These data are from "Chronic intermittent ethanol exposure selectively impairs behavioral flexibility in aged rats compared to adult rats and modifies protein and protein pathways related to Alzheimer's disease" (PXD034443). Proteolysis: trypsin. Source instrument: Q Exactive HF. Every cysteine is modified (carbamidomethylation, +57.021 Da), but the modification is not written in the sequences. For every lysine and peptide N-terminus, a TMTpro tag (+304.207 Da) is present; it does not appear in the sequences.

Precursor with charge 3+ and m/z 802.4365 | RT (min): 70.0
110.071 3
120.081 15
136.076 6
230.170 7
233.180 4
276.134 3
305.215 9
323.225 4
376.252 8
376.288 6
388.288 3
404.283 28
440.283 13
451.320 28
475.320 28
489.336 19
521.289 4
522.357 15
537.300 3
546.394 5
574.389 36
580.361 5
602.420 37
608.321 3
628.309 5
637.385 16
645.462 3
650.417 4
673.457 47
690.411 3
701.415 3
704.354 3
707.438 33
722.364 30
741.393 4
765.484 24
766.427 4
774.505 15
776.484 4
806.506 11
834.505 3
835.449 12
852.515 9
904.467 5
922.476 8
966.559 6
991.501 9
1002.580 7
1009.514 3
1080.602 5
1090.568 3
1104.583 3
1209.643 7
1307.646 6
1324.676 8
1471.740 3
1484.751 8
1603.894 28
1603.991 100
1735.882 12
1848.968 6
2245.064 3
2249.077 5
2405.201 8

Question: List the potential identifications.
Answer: AIIYSNNEDFQVGQAK [high, 99%]

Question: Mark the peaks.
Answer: {"y1+": 451.320, "y2+": 522.357, "y3+": 650.417, "y4+": 707.438, "y5+": 806.506, "b1+": 376.252, "b2+": 489.336, "b3+": 602.420, "b4+": 765.484, "b5+": 852.515, "b6+": 966.559, "b7+": 1080.602, "b8+": 1209.643, "b9+": 1324.676, "b10+": 1471.740, "y4-NH3+": 690.411, "b5-H2O+": 834.505, "b9-NH3+": 1307.646, "imm. F": 120.081, "imm. Y": 136.076, "tag ion": 305.215}

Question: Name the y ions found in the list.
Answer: y1, y2, y3, y4 and y5.

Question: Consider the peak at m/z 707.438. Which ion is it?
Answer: The signal at m/z 707.438 corresponds to y4+, namely the last 4 residues (GQAK), charge 1+.

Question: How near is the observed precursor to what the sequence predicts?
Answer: Theory gives m/z 802.4367; the error is then -0.3 ppm.